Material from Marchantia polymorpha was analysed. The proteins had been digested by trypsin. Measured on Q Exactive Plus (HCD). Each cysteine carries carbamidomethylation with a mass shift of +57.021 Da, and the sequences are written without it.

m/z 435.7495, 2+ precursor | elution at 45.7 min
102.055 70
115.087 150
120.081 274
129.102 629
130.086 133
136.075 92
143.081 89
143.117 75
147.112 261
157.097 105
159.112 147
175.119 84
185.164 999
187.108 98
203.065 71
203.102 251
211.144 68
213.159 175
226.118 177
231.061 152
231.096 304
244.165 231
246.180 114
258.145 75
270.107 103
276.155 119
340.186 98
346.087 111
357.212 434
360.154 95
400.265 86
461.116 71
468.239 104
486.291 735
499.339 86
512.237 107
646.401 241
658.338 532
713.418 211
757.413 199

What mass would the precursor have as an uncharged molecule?
Using (m/z − 1.00728) × 2, the mass is 869.484 Da.

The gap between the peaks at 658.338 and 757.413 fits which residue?
The spacing of 99.075 matches valine (V), whose residue mass is 99.068.

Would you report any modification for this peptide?
Nope.

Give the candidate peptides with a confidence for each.
- LVGDPLEK - secure

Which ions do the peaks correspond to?
imm E = 102.055, y1-H2O = 129.102, y1-NH3 = 130.086, y1 = 147.112, a2 = 185.164, b2 = 213.159, y2-H2O = 258.145, int GDP = 270.107, y2 = 276.155, int PLE = 340.186, y4 = 486.291, y6 = 658.338, y7 = 757.413

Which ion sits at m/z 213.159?
Ion: b2. m/z: 213.159. Corresponds to the first 2 residues (LV), charge 1+.

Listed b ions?
b2.

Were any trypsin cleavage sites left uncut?
No missed sites.